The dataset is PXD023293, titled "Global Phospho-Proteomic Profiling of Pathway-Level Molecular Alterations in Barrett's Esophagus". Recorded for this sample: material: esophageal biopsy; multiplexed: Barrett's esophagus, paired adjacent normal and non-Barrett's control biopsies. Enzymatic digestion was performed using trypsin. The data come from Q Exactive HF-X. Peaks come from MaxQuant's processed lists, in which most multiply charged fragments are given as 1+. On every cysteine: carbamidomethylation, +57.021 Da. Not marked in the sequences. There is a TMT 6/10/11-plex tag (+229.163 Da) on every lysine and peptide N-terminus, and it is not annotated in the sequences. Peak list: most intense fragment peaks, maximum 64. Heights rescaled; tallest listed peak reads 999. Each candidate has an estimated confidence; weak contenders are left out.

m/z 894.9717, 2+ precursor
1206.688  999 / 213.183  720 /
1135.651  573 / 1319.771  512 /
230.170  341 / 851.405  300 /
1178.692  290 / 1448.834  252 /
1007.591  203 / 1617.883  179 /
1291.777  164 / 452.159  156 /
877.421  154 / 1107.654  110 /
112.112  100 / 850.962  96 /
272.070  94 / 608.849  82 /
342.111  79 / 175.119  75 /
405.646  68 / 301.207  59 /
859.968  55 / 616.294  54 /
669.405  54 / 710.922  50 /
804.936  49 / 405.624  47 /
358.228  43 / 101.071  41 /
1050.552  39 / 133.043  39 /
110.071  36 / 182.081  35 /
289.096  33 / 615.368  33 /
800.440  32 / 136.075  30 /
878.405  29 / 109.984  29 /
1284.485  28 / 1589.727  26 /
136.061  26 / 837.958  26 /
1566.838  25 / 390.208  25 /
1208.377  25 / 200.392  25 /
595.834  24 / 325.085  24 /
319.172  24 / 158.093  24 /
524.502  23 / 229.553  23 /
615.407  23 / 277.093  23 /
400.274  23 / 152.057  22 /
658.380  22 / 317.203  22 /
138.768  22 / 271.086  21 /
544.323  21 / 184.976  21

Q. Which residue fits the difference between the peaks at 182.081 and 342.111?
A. Difference 160.030, in line with cysteine (C) with carbamidomethylation (residue mass 160.031).

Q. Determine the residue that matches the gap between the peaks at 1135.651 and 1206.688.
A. For a gap of 71.037, the match is alanine (A), with residue mass 71.037.

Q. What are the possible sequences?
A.
* AGKYEQAIQCY - firm

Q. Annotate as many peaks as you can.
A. [(182.081, "y1 +Y"), (342.111, "y2 +C"), (301.207, "b1 +A"), (358.228, "b2 +G"), (1007.591, "b5 +KYE"), (1135.651, "b6 +Q"), (1206.688, "b7 +A"), (1319.771, "b8 +I"), (452.159, "y3-18"), (1107.654, "a6"), (1178.692, "a7"), (1291.777, "a8"), (101.071, "imm(Q)"), (133.043, "imm(C(cam))"), (136.075, "imm(Y)"), (230.170, "cleaved tag")]

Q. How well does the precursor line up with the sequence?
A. By calculation the m/z is 894.9714, which means an error of +0.4 ppm.

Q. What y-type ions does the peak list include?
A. y1 and y2.

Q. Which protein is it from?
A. Mitochondrial import receptor subunit TOM70 (TOMM70, O94826), residues 127 to 137.

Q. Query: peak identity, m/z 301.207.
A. What appears at m/z 301.207 is b1, namely the first residue (A), charge 1+.